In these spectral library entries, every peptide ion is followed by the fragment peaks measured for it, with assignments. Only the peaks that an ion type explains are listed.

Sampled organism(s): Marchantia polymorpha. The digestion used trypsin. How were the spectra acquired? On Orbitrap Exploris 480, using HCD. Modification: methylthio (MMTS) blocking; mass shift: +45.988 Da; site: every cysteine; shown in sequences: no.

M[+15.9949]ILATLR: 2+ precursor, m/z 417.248
m=158.092 h=46 y1-NH3
m=175.119 h=268 y1
m=187.144 h=32 internal-TL-CO
m=197.128 h=50 b2-CH4SO
m=215.139 h=34 internal-TL
m=233.131 h=772 a2
m=261.126 h=99 b2
m=268.165 h=47 internal-LAT-H2O
m=271.176 h=77 y2-NH3
m=286.176 h=39 internal-LAT
m=288.202 h=72 y2
m=310.211 h=41 b3-CH4SO
m=372.223 h=42 y3-NH3
m=374.210 h=53 b3
m=385.250 h=125 parent-CH4SO(2+)
m=389.250 h=106 y3
m=460.287 h=509 y4
m=573.371 h=999 y5
m=686.455 h=128 y6
Match probability: 0.99

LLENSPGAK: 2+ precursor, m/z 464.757
m=127.086 h=53 internal-PG-CO
m=129.102 h=179 y1-H2O
m=130.086 h=105 y1-NH3
m=147.112 h=198 y1
m=155.081 h=51 internal-PG
m=199.180 h=984 a2
m=215.139 h=92 internal-LE-CO
m=218.150 h=58 y2
m=226.118 h=80 internal-PGA
m=227.175 h=229 b2
m=243.133 h=51 internal-LE
m=275.171 h=79 y3
m=354.213 h=60 y4-H2O
m=372.223 h=707 y4
m=459.255 h=184 y5
m=556.277 h=41 y6-NH3
m=573.298 h=302 y6
m=684.329 h=233 y7-H2O
m=702.340 h=999 y7
m=815.424 h=432 y8
Match probability: 0.99